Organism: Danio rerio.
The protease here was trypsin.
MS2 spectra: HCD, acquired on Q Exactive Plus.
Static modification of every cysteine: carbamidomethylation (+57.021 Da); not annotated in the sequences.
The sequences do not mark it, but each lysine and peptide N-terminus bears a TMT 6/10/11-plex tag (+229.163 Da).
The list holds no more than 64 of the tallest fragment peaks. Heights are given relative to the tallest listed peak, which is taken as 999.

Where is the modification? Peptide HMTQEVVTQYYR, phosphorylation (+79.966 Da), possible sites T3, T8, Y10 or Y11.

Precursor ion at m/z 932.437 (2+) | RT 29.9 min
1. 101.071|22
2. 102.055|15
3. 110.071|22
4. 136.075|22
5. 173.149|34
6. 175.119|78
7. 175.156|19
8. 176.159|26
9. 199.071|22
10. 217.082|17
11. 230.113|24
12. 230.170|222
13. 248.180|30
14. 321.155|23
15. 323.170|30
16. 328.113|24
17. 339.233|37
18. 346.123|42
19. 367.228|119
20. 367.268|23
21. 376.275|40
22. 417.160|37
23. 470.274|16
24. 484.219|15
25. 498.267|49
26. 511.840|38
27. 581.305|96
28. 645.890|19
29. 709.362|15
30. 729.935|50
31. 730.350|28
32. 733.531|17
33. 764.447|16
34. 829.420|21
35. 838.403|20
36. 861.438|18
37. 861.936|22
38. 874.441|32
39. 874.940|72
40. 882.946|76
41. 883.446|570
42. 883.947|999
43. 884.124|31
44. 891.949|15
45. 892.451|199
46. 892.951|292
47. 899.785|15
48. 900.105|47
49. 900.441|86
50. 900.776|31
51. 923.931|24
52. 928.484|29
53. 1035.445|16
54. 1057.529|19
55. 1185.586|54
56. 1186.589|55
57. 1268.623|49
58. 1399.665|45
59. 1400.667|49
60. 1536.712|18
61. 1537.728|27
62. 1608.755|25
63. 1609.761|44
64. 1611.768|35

For y5 at 730.350, y7 at 928.484 and y9 at 1185.586, T3 gives a match and placement on T8 gives none. Checked against y5 at 730.350, y7 at 928.484 and y9 at 1185.586: T3 fits, no fit for Y10. There is a fit between y5 at 730.350, y7 at 928.484 and y9 at 1185.586 and T3, and none between y5 at 730.350, y7 at 928.484 and y9 at 1185.586 and Y11. The peptide is HMT(+79.97)QEVVTQYYR; the site is T3.

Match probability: 99%
Ions assigned: immonium Q 101.071; immonium E 102.055; immonium H 110.071; immonium Y 136.075; y1 175.119; whole tag 230.170; y2-NH3 321.155; a1 339.233; b1 367.228; a2 470.274; y3-NH3 484.219; b2 498.267; b3-H3PO4 581.305; b4-H3PO4 709.362; y5 730.350; y6 829.420; b5-H3PO4 838.403; parent-H3PO4 2+ 883.446; parent-H3PO4 2+ isotope 883.947; y7 928.484; b6 1035.445; y8 1057.529; y9 1185.586; y9 isotope 1186.589; y10-H3PO4 1268.623; y11-H3PO4 1399.665; y11-H3PO4 isotope 1400.667